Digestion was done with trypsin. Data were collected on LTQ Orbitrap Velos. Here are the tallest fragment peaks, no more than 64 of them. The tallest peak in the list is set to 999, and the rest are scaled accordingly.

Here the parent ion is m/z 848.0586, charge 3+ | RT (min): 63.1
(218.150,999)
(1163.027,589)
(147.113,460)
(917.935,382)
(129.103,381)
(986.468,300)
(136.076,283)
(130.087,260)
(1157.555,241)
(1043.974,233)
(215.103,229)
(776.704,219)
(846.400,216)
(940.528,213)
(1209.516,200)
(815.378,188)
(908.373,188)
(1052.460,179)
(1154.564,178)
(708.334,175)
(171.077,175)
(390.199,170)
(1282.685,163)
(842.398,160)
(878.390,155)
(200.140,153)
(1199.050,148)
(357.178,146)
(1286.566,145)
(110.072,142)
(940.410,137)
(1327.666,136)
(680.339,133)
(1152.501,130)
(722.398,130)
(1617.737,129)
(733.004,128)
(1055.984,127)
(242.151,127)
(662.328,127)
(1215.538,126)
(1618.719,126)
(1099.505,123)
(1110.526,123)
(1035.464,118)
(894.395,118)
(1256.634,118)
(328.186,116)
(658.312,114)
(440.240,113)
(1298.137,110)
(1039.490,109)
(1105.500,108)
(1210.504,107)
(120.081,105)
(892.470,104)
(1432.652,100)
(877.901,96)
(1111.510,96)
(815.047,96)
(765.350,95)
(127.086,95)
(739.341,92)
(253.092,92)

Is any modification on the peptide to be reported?
The answer is no.

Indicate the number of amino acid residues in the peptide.
Residues: 23.

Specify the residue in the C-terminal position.
K, that is, lysine.

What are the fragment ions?
y1 147.11; y2 218.15; y4 390.20; y8^2 440.24; y10 1157.56; y11 1256.63; y12 1327.67; y17^2 917.94; y18^2 986.47; y19^2 1043.97; y21^3 776.70; y22^3 815.05; b2 215.10; b3 328.19; b6 708.33; b7 765.35; b8 894.40; b10 1052.46; b11 1215.54; b12 1286.57; b20^2 1105.50; b21^2 1163.03; y1-18 129.10; y1-17 130.09; y2-18 200.14; y19-17^2 1035.46; y20-17^2 1099.51; a6 680.34; parent-17^3 842.40; int LQ 242.15; int DH 253.09; int DLQ 357.18; immonium H 110.07; immonium F 120.08; immonium Y 136.08; y22^3 13C 815.38

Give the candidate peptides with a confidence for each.
- VDLQDHGESAYAVYDRFSVGDAK, probability 90%